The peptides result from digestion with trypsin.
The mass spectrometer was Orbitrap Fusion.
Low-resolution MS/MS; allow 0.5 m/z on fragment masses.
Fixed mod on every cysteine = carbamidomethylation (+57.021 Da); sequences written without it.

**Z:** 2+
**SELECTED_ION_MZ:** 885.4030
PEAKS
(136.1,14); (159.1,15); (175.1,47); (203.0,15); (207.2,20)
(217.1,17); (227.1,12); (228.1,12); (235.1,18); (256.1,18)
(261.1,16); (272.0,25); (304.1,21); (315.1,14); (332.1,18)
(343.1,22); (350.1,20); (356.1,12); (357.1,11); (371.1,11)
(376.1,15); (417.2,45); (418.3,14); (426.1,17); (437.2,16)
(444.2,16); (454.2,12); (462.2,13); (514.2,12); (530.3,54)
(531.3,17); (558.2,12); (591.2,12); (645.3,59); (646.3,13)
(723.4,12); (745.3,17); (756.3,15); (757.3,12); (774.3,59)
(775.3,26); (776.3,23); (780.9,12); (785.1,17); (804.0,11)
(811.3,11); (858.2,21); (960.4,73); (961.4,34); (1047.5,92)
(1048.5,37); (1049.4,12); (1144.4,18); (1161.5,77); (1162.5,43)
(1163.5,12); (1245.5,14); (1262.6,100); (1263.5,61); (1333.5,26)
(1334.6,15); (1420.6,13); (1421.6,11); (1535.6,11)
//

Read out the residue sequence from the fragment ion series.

The precursor at m/z 885.4030, charge 2+, has a neutral mass of 1768.791 Da.

We read the y series from the C-terminus, starting from water plus a proton (19.018):
y1 175.1: +156.1 = R
y2 304.1: +129.0 = E
y3 417.2: +113.1 = L/I
y4 530.3: +113.1 = L/I
y5 645.3: +115.0 = D
y6 774.3: +129.0 = E
y7 960.4: +186.1 = W
y8 1047.5: +87.1 = S
y9 1161.5: +114.0 = N
y10 1262.6: +101.1 = T
y11 1333.5: +70.9 = A
y12 1420.6: +87.1 = S
y13 1535.6: +115.0 = D
Gap between the last y ion and the whole peptide (MH+): 234.2 = a gap that fits A + Y, or F + S, or H + P, or M(+15.99) + S (order open)

b ladder (N-terminus first), start = proton (1.007):
b2 235.1: +234.1 = a gap that fits A + Y, or F + S, or H + P, or M(+15.99) + S (order open)
b3 350.1: +115.0 = D
b4 437.2: +87.1 = S
b 723.4: +286.2 = a gap, not read here

Partial sequence: (234.1 Da)DSATNSWEDLLER. Read L as L or I.

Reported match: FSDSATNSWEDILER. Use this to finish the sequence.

- FS: calculated 234.100, observed 234.1
Calculated mass 1768.790 Da; observed 1768.791 Da.

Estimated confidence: 99%
Fragment ions: 1262.6 is y10+ | 1047.5 is y8+ | 1161.5 is y9+ | 960.4 is y7+ | 1263.5 is y10+ 13C | 774.3 is y6+ | 645.3 is y5+ | 530.3 is y4+ | 175.1 is y1+ | 417.2 is y3+ | 1162.5 is y9+ 13C | 1048.5 is y8+ 13C | 961.4 is y7+ 13C | 1333.5 is y11+ | 775.3 is y6+ 13C | 304.1 is y2+ | 350.1 is b3+ | 207.2 is a2+ | 235.1 is b2+ | 332.1 is b3-H2O+ | 531.3 is y4+ 13C | 217.1 is b2-H2O+ | 437.2 is b4+ | 756.3 is y6-H2O+ | 1334.6 is y11+ 13C | 159.1 is W immonium | 418.3 is y3+ 13C | 1245.5 is y10-NH3+ | 646.3 is y5+ 13C | 1420.6 is y12+ | 591.2 is b6-H2O+ | 723.4 is b7+ | 1535.6 is y13+ | 1421.6 is y12+ 13C